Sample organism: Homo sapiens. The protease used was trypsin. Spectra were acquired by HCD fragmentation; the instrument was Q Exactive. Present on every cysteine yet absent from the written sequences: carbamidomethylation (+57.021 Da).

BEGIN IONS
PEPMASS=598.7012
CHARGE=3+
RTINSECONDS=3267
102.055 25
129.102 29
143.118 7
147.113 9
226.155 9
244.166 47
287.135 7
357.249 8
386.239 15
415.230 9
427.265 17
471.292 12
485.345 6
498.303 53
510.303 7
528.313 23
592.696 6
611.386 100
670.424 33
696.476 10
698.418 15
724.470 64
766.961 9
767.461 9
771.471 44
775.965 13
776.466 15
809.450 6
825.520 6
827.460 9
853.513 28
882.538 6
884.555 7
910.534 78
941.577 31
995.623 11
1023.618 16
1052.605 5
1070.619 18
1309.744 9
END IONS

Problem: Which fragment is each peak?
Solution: 611.386 (b5) | 910.534 (b8) | 724.470 (b6) | 498.303 (b4) | 244.166 (y2) | 771.471 (y7) | 670.424 (y6) | 941.577 (y9) | 129.102 (y1-H2O) | 853.513 (b7) | 102.055 (E immonium) | 1070.619 (y10) | 427.265 (b7^2) | 1023.618 (b9) | 386.239 (y7^2) | 776.466 (b14^2 13C) | 775.965 (b14^2) | 471.292 (y9^2) | 995.623 (a9) | 696.476 (a6) | 226.155 (y2-H2O) | 147.113 (y1) | 415.230 (internal TGQK) | 767.461 (b14-H2O^2 13C) | 1309.744 (b12) | 766.961 (b14-H2O^2) | 357.249 (y3) | 287.135 (internal TGQ) | 884.555 (y8) | 825.520 (a7) | 592.696 (p-H2O^3) | 485.345 (y4) | 882.538 (a8) | 1052.605 (y10-H2O)

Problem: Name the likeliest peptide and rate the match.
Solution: RLLDLLEGLTGQKLPK (confidence 0.99)